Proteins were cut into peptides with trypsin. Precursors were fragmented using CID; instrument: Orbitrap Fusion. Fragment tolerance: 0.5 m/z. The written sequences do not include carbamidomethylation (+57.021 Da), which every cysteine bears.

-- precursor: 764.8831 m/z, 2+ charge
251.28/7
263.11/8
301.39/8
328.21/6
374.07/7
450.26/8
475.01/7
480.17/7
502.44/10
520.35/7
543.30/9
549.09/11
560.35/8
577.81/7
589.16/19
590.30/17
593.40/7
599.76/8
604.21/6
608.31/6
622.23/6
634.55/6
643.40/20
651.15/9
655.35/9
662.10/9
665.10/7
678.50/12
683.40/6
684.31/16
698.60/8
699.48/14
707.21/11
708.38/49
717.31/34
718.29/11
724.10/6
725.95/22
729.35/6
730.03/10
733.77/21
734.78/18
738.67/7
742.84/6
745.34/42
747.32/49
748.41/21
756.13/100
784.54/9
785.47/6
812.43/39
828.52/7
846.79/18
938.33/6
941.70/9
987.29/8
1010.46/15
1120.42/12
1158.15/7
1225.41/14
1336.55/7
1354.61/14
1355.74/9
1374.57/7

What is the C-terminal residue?
The residue is arginine (R).

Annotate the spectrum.
y5: 589.16
y6 +K: 717.31
y10^2: 643.40
b4: 520.35
b5 +Y: 683.40
b6 +E: 812.43
b10: 1225.41
b11 +E: 1354.61
y3-NH3: 374.07
y7-H2O: 828.52
b5-H2O: 665.10
b9-H2O: 1120.42
b11-H2O: 1336.55
a5: 655.35
parent-H2O^2: 756.13
y6 isotope: 718.29
b11 isotope: 1355.74

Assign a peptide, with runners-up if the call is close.
SREFYEKPTSER (confidence 99%)

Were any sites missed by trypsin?
Number missed: 1, directly after R2.

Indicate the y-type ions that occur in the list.
y5, y6 and y10.